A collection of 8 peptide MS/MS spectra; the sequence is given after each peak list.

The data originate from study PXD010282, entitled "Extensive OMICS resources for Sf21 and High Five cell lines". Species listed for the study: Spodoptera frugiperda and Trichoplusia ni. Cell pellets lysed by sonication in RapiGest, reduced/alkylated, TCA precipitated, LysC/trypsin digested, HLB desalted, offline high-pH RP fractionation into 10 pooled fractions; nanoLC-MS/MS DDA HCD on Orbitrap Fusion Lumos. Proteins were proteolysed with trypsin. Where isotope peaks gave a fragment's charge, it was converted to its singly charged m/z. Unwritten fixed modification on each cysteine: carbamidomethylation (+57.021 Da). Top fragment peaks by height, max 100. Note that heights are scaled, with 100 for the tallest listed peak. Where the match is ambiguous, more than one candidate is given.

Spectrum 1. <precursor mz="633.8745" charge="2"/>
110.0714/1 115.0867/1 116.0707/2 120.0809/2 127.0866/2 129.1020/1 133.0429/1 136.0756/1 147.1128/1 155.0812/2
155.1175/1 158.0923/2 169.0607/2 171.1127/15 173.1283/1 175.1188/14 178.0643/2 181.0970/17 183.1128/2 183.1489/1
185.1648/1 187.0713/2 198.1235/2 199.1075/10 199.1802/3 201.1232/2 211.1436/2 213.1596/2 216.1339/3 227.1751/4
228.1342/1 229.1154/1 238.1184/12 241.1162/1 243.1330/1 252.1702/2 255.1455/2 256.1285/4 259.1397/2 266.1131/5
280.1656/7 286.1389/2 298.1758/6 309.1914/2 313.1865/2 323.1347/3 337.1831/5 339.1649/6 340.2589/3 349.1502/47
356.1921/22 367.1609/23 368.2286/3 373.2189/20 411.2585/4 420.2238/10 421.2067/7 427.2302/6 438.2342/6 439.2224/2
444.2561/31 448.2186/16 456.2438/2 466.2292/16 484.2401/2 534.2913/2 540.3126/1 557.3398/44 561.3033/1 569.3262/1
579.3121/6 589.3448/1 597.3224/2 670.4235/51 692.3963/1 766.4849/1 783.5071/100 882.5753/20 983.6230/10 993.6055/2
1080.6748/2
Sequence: EGPTVLILAPTR [0.99]
Cleavages seen: 9 of 11
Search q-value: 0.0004
Precursor neutral mass: 1265.734 Da
Assignments: int(GP-CO) at 127.0866; int(GP) at 155.0812; y1-NH3 at 158.0923; b2-H2O at 169.0607; int(PT-CO) at 171.1127; int(TV-CO) at 173.1283; y1 at 175.1188; int(PT-H2O) at 181.0970; int(TV-H2O) at 183.1128; int(VL-CO) at 185.1648; b2 at 187.0713; int(PT) at 199.1075; int(LI-CO) at 199.1802; int(TV) at 201.1232; int(VL) at 213.1596; int(LI) at 227.1751; a3 at 256.1285; y2-NH3 at 259.1397; b3-H2O at 266.1131; int(PTV-H2O) at 280.1656; int(PTV) at 298.1758; int(LIL) at 340.2589; y3-NH3 at 356.1921; b4-H2O at 367.1609; y3 at 373.2189; int(PTVL) at 411.2585; y4-NH3 at 427.2302; y4 at 444.2561; a5 at 456.2438; b5-H2O at 466.2292; b5 at 484.2401; y5-NH3 at 540.3126; y5 at 557.3398; a6 at 569.3262; b6-H2O at 579.3121; b6 at 597.3224; y6 at 670.4235; b7-H2O at 692.3963; y7-NH3 at 766.4849; y7 at 783.5071; y8 at 882.5753; y9 at 983.6230; y10 at 1080.6748

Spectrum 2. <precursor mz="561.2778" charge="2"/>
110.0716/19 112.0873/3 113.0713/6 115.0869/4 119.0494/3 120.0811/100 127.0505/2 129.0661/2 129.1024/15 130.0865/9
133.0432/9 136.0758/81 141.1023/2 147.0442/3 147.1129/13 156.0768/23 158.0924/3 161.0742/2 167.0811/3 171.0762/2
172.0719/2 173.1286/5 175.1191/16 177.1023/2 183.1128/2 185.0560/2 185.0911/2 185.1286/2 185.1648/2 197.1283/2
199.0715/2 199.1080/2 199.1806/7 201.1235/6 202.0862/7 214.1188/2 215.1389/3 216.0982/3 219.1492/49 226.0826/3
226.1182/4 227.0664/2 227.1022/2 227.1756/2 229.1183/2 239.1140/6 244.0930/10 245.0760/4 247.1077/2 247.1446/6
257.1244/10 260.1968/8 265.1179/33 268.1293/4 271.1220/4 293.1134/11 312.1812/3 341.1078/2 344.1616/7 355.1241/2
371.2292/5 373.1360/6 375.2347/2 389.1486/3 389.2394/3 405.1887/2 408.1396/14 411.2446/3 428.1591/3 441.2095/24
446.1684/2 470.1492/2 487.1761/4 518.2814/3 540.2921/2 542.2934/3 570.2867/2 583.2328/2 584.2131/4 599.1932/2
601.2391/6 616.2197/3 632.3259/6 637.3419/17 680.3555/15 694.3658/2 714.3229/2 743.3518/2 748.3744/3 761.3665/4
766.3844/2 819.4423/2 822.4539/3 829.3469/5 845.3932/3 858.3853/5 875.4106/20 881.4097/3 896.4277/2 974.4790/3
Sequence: FVNENEELK [0.99]
Cleavages seen: 8 of 8
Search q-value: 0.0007
Precursor neutral mass: 1120.541 Da
Assignments: imm. F at 120.0811; y1-H2O at 129.1024; y1-NH3 at 130.0865; y1 at 147.1129; a2 at 219.1492; b2 at 247.1446; y2 at 260.1968; b3-NH3 at 344.1616; int(ENE-H2O) at 355.1241; y3-H2O at 371.2292; int(ENE) at 373.1360; y3 at 389.2394; int(NENE) at 487.1761; y4 at 518.2814; y5 at 632.3259; y6-H2O at 743.3518; y6 at 761.3665; y7-NH3 at 858.3853; y7 at 875.4106; y8 at 974.4790

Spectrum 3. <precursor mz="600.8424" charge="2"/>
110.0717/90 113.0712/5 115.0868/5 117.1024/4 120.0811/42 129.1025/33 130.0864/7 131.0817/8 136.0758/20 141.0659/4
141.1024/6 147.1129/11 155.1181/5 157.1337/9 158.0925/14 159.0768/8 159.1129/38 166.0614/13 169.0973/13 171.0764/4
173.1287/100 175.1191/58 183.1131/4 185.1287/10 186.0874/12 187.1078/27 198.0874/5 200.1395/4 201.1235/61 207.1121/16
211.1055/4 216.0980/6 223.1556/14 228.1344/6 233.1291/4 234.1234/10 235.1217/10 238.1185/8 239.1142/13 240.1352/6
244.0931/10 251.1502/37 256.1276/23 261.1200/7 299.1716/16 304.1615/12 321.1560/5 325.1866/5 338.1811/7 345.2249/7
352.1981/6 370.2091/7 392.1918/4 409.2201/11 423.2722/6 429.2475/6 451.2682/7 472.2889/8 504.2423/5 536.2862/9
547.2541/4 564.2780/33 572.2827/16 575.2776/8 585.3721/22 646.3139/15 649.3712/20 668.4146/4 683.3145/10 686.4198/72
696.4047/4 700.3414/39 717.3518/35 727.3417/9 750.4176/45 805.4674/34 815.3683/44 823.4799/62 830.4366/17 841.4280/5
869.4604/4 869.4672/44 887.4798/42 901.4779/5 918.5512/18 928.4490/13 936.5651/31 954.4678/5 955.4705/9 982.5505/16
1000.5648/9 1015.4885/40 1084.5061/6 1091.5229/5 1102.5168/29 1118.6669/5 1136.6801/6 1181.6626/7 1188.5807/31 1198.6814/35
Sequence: TVLHTLTM[+15.9949]LR [0.99]
Cleavages seen: 6 of 9
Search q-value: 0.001
Precursor neutral mass: 1199.670 Da
Assignments: imm. H at 110.0717; y1-NH3 at 158.0925; a2 at 173.1287; y1 at 175.1191; b2-H2O at 183.1131; b2 at 201.1235; y5++ at 325.1866; int(LHT) at 352.1981; a4 at 423.2722; b4 at 451.2682; y4-CH4SO at 472.2889; y4 at 536.2862; y5-CH4SO at 585.3721; y5 at 649.3712; y6-CH4SO at 686.4198; y6 at 750.4176; y7-CH4SO at 823.4799; y7-H2O at 869.4672; y7 at 887.4798; y8-CH4SO at 936.5651; y8-H2O at 982.5505; y8 at 1000.5648

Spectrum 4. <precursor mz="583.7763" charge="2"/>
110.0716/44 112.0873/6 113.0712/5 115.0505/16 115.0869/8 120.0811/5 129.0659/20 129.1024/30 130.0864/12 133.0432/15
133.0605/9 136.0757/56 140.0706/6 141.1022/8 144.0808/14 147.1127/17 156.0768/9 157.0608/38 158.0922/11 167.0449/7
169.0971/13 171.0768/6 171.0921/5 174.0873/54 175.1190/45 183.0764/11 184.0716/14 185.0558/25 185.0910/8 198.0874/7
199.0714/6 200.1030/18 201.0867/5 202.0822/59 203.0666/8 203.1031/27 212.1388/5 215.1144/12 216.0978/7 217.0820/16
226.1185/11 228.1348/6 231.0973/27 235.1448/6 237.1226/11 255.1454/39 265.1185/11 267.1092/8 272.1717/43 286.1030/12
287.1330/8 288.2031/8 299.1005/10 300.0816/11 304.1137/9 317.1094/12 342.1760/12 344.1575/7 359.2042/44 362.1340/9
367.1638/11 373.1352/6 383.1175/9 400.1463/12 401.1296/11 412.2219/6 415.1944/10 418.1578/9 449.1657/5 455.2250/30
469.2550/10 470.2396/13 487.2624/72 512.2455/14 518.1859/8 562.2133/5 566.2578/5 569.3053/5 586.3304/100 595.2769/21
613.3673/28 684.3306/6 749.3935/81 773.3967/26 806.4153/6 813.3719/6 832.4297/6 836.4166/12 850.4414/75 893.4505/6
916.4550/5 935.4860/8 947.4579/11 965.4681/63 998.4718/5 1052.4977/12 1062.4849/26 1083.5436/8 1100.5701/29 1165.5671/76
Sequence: NSDTYVQSPR [0.99]
Cleavages seen: 9 of 9
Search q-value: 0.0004
Precursor neutral mass: 1165.538 Da
Assignments: imm. R-NH3 at 112.0873; imm. Y at 136.0757; y1-NH3 at 158.0922; a2 at 174.0873; y1 at 175.1190; b2-H2O at 184.0716; b2-NH3 at 185.0558; int(SP) at 185.0910; int(QS-H2O) at 198.0874; int(DT-H2O) at 199.0714; b2 at 202.0822; int(SD) at 203.0666; int(QS) at 216.0978; int(DT) at 217.0820; int(VQ) at 228.1348; int(TY-CO) at 237.1226; y2-NH3 at 255.1454; int(TY) at 265.1185; y2 at 272.1717; int(SDT-H2O) at 286.1030; b3-H2O at 299.1005; b3-NH3 at 300.0816; int(SDT) at 304.1137; b3 at 317.1094; y3-NH3 at 342.1760; y3 at 359.2042; b4-H2O at 400.1463; b4-NH3 at 401.1296; int(VQSP) at 412.2219; b4 at 418.1578; y4-H2O at 469.2550; y4-NH3 at 470.2396; y4 at 487.2624; y5-NH3 at 569.3053; y5 at 586.3304; y6 at 749.3935; y7-H2O at 832.4297; y7 at 850.4414; y8-H2O at 947.4579; y8 at 965.4681; y9 at 1052.4977

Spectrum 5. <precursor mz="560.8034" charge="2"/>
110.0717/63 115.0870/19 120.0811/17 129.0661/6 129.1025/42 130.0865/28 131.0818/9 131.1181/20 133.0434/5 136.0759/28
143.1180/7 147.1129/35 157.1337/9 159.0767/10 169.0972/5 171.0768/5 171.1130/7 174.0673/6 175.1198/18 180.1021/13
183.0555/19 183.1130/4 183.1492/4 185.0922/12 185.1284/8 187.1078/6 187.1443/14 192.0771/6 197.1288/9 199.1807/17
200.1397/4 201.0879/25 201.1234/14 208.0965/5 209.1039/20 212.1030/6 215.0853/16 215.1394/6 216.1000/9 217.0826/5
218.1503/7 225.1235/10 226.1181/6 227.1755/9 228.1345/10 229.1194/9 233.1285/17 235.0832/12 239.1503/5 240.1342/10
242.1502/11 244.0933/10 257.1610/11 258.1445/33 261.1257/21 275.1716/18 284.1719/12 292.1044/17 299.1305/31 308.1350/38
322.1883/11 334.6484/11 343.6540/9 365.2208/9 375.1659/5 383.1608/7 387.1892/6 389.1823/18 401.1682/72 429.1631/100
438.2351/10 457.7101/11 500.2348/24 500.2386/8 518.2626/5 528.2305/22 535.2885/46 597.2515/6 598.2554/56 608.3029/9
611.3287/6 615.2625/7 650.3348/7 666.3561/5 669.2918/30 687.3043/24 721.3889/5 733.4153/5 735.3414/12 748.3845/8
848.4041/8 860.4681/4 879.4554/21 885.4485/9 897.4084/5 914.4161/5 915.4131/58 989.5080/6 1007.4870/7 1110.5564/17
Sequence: IQSAINEFAK [0.90]
Cleavages seen: 6 of 9
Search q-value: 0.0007
Precursor neutral mass: 1119.592 Da
Assignments: imm. F at 120.0811; y1-H2O at 129.1025; y1-NH3 at 130.0865; y1 at 147.1129; y2-H2O at 200.1397; y2-NH3 at 201.1234; y2 at 218.1503; b2-NH3 at 225.1235; b2 at 242.1502; y3 at 365.2208; y5 at 608.3029; y6 at 721.3889; y8 at 879.4554; b8-H2O at 885.4485; y9-H2O at 989.5080

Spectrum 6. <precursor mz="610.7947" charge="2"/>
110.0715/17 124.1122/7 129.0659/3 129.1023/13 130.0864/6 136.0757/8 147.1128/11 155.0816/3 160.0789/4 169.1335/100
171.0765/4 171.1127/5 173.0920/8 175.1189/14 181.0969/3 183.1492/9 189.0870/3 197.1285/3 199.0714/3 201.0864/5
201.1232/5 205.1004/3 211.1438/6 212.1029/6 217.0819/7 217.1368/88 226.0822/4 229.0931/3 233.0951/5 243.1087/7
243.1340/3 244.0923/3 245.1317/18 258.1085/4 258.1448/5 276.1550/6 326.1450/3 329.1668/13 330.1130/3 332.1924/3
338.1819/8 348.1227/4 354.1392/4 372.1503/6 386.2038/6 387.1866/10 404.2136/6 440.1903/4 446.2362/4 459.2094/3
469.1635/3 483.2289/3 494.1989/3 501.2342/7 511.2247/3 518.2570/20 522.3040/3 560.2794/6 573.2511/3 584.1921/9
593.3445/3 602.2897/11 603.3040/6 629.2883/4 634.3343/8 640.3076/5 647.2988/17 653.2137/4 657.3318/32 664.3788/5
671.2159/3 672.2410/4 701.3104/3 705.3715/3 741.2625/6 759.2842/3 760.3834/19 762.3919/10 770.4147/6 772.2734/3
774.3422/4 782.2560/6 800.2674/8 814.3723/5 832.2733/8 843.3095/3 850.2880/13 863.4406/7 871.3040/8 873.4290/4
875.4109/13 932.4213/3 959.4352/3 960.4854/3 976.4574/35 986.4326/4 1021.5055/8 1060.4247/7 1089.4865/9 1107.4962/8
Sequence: IMTDIENQEK [0.99]
Cleavages seen: 9 of 9
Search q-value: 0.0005
Precursor neutral mass: 1219.575 Da
Assignments: y1-H2O at 129.1023; y1-NH3 at 130.0864; y1 at 147.1128; a2 at 217.1368; b2 at 245.1317; y2-H2O at 258.1448; y2 at 276.1550; int(MTD-H2O) at 330.1130; int(MTD) at 348.1227; int(ENQ-H2O) at 354.1392; int(ENQ) at 372.1503; y3-H2O at 386.2038; y3-NH3 at 387.1866; y3 at 404.2136; int(TDIE) at 459.2094; y4-NH3 at 501.2342; y4 at 518.2570; y5-H2O at 629.2883; y5 at 647.2988; y6 at 760.3834; y7 at 875.4109; y8-NH3 at 959.4352; y8 at 976.4574; y9-H2O at 1089.4865; y9 at 1107.4962

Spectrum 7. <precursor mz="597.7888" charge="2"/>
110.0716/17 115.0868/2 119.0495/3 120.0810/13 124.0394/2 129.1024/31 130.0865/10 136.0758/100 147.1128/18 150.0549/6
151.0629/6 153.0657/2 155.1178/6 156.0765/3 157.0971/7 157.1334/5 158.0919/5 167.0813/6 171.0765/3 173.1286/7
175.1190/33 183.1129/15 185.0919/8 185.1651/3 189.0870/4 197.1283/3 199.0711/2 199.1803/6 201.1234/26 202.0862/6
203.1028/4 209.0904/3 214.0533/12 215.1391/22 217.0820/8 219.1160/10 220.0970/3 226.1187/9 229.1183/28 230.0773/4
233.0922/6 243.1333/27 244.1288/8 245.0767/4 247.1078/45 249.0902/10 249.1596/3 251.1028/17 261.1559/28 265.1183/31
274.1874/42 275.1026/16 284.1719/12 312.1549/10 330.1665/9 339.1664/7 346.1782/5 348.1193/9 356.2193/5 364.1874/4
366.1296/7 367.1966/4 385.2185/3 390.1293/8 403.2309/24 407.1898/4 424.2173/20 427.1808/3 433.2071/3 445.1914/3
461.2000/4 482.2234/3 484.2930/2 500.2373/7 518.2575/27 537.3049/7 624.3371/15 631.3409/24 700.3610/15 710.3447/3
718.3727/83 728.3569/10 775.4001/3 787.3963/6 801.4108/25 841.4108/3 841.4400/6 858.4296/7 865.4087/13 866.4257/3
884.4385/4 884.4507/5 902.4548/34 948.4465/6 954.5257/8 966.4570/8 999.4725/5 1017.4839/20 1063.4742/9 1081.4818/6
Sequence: LDTM[+15.9949]SLDEVR [0.99]
Cleavages seen: 9 of 9
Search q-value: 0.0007
Precursor neutral mass: 1193.563 Da
Assignments: y1-NH3 at 158.0919; y1 at 175.1190; a2 at 201.1234; b2 at 229.1183; y2 at 274.1874; b3-H2O at 312.1549; b3 at 330.1665; y3-H2O at 385.2185; y3 at 403.2309; y7++ at 433.2071; int(SLDE) at 445.1914; b5-CH4SO at 500.2373; y4 at 518.2575; y5 at 631.3409; y6-H2O at 700.3610; y6 at 718.3727; y7-CH4SO at 801.4108; y7 at 865.4087; y8-CH4SO at 902.4548; y8-H2O at 948.4465; y8 at 966.4570; y9-CH4SO at 1017.4839; y9-H2O at 1063.4742; y9 at 1081.4818

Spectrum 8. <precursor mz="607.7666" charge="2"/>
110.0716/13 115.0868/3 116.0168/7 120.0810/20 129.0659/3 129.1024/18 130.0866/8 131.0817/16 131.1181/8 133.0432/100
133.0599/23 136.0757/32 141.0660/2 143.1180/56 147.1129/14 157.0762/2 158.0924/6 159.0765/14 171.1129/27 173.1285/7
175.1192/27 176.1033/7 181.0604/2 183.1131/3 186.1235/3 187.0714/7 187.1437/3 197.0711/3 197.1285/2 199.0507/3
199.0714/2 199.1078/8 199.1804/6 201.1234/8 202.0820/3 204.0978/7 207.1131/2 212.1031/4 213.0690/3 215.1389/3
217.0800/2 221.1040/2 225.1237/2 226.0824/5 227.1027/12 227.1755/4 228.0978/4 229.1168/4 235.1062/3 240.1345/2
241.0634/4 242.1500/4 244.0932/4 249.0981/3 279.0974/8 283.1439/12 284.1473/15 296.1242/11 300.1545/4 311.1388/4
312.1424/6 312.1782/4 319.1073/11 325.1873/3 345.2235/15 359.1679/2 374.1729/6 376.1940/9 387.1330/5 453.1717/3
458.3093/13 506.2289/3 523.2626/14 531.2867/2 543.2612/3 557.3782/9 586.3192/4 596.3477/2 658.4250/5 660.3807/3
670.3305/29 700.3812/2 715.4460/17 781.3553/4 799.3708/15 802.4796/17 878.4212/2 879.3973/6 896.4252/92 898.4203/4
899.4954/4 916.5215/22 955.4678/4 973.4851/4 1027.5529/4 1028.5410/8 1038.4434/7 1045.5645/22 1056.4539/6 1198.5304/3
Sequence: SACPEFFSNR [0.99]
Cleavages seen: 7 of 9
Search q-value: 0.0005
Precursor neutral mass: 1213.519 Da
Assignments: imm. F at 120.0810; a2 at 131.0817; imm. C(cam) at 133.0432; b2-H2O at 141.0660; y1-NH3 at 158.0924; b2 at 159.0765; y1 at 175.1192; b3 at 319.1073; y3-NH3 at 359.1679; int(PEF) at 374.1729; y3 at 376.1940; int(CPE) at 387.1330; y4 at 523.2626; y5 at 670.3305; y6-H2O at 781.3553; y6 at 799.3708; y7-H2O at 878.4212; y7-NH3 at 879.3973; y7 at 896.4252; y8-H2O at 1038.4434; y8 at 1056.4539